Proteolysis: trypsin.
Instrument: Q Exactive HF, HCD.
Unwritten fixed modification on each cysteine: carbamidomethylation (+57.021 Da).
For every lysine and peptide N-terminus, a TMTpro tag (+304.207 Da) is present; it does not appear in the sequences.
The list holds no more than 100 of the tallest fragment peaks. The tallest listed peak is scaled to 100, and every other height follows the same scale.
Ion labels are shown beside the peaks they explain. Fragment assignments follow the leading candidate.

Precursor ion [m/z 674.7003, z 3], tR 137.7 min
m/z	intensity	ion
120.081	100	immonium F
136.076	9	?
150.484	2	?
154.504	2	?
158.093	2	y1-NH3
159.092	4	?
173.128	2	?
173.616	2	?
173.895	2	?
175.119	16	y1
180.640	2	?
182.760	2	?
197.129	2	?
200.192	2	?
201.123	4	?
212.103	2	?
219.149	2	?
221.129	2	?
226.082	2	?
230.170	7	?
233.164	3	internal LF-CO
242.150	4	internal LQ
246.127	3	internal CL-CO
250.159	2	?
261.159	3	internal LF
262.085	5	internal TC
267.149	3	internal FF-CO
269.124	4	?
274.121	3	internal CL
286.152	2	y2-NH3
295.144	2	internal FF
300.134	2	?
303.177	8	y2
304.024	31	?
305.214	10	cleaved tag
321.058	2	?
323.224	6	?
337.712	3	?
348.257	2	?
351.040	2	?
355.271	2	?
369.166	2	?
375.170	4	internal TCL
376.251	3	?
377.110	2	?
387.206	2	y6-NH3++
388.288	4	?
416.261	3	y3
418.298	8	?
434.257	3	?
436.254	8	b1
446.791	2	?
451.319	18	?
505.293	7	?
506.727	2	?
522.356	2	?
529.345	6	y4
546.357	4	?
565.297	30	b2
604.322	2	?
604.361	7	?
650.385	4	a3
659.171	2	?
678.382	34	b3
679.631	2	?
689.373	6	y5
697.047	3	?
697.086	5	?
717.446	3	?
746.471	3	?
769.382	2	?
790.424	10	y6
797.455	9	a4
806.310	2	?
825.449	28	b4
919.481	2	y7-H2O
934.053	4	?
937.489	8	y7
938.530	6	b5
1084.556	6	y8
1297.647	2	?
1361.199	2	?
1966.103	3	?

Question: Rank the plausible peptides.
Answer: MELFLFFTCLLQR (confidence 99%)

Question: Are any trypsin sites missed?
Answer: Zero missed sites.